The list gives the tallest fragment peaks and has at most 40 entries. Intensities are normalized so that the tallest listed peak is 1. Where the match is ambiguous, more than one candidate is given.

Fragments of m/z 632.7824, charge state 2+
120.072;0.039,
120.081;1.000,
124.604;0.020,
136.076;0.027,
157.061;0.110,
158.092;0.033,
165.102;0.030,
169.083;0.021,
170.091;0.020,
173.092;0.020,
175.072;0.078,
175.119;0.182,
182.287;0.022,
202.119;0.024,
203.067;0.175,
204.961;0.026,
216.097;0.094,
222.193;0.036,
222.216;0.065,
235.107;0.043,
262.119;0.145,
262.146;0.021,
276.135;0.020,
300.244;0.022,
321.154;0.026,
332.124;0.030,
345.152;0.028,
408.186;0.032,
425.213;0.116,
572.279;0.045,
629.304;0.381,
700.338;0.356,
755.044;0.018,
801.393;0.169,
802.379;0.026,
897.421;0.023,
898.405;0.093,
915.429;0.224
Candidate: SDFNTAGFSYR
Confidence in the match: very strong
Next best: nothing close
Elemental formula: C56H77N15O19; Theoretical neutral mass: 1263.5520 Da; Precursor error: -1.4 ppm; Matched intensity: 86%; Cleavages seen: 8 of 10; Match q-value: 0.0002; Species: Verticillium dahliae
Peak annotations: y1+ at 175.119 | y3+ at 425.213 | y4+ at 572.279 | y5+ at 629.304 | y6+ at 700.338 | y7+ at 801.393 | y8+ at 915.429 | b2+ at 203.067 | y1-NH3+ at 158.092 | y2-NH3+ at 321.154 | y3-NH3+ at 408.186 | y8-H2O+ at 897.421 | y8-NH3+ at 898.405 | b3-H2O+ at 332.124 | a2+ at 175.072 | internal TA at 173.092 | internal NT at 216.097 | internal FS at 235.107 | internal FN at 262.119 | internal AGF at 276.135 | immonium F at 120.081 | immonium Y at 136.076

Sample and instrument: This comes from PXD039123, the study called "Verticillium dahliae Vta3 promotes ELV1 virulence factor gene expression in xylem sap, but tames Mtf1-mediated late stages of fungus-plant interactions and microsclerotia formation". The specimen is from Verticillium dahliae JR2. Recorded for this sample: strain: JR2; material: mycelium; medium: potato dextrose medium; time: 5 days growth; extract: GFP-Trap pull-down eluate. The peptides result from digestion with trypsin. These spectra were measured on Q Exactive HF. Fragments with a clear isotope pattern were recalculated as singly charged ions.